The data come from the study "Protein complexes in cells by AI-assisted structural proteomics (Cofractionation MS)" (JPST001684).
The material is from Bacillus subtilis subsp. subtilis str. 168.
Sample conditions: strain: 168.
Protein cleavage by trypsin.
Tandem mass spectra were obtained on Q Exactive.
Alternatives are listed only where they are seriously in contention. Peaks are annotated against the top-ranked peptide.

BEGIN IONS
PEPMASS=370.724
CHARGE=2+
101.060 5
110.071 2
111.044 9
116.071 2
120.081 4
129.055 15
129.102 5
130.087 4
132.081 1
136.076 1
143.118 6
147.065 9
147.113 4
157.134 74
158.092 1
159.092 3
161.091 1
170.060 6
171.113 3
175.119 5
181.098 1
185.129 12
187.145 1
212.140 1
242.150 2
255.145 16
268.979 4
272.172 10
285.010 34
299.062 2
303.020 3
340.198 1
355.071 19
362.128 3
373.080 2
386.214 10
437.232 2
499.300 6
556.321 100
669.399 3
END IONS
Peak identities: 556.321: y5 | 157.134: a2 | 255.145: y2-NH3 | 185.129: b2 | 272.172: y2 | 386.214: y3 | 143.118: int LG-CO | 499.300: y4 | 175.119: y1 | 171.113: int LG | 669.399: y6 | 242.150: b3 | 158.092: y1-NH3
Top candidate: ALGINPR
Confidence: confident
Modified residues: none | Monoisotopic mass: 739.4341 Da | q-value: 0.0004 | Taxon: Bacillus subtilis | Stretches of unproven order: none